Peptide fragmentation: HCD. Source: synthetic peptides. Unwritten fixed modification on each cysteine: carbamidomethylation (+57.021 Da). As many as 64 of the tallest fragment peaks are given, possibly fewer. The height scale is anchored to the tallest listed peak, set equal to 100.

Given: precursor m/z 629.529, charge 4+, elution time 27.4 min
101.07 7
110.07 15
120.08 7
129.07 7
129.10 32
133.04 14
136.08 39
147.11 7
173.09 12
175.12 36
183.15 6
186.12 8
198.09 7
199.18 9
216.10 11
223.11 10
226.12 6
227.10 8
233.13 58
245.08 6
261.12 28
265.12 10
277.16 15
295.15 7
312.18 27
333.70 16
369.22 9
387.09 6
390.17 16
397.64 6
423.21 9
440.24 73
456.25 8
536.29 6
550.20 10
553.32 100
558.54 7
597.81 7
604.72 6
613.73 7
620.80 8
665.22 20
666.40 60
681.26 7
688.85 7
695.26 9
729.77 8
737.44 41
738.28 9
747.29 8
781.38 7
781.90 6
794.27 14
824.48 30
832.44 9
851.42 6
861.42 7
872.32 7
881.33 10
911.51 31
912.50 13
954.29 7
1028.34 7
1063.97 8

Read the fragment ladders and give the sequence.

The precursor at m/z 629.529 with charge 4+ has a neutral mass of 2514.087 Da.

Reading the y ions from the C-terminus, with water plus a proton (19.018) as the start:
y1 175.12: +156.10 = R
y2 312.18: +137.06 = H
y3 440.24: +128.06 = Q
y4 553.32: +113.08 = L/I
y5 666.40: +113.08 = L/I
y6 737.44: +71.04 = A
y7 824.48: +87.04 = S
y8 911.51: +87.03 = S
Final y -> MH+: 1603.58 = a gap, left open

The b ladder begins at 1.007 (a proton) and is read from the N-terminus:
b2 261.12: +260.11 = a gap that could be L/I + M(+15.99), or P + Y
b3 390.17: +129.05 = E
b4 550.20: +160.03 = C(+57.02)
b5 665.22: +115.02 = D
b6 794.27: +129.05 = E
b7 954.29: +160.02 = C(+57.02)

The complement of y 911.51 lies 650.30 from b 954.29: a gap, left open

Partial sequence: <gap 260.11>ECDEC<gap 650.30>SSALLQHR. Mass does not tell L from I, so L stands for either.

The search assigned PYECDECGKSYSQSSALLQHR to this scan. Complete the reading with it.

The gap of 260.11 is PY, calculated 260.116.
The gap of 650.30 is GKSYSQ, calculated 650.302.
Peptide mass: 2514.090 Da (calculated).

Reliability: 0.99
Assigned peaks: 553.32 y4, 440.24 y3, 666.40 y5, 233.13 a2, 737.44 y6, 136.08 imm Y, 175.12 y1, 911.51 y8, 824.48 y7, 261.12 b2, 312.18 y2, 665.22 b5, 390.17 b3, 333.70 y5(2+), 277.16 y4(2+), 110.07 imm H, 794.27 b6, 133.04 imm C(cam), 216.10 int SQ, 550.20 b4, 881.33 b15-17(2+), 423.21 y3-17, 369.22 y6(2+), 695.26 b11(2+), 729.77 b12-18(2+), 186.12 int GK, 456.25 y8(2+), 613.73 b10(2+), 954.29 b7, 101.07 imm Q, 198.09 int SQ-18, 861.42 y15(2+), 688.85 y12(2+), 295.15 y2-17, 604.72 b10-18(2+), 536.29 y4-17, 245.08 int DE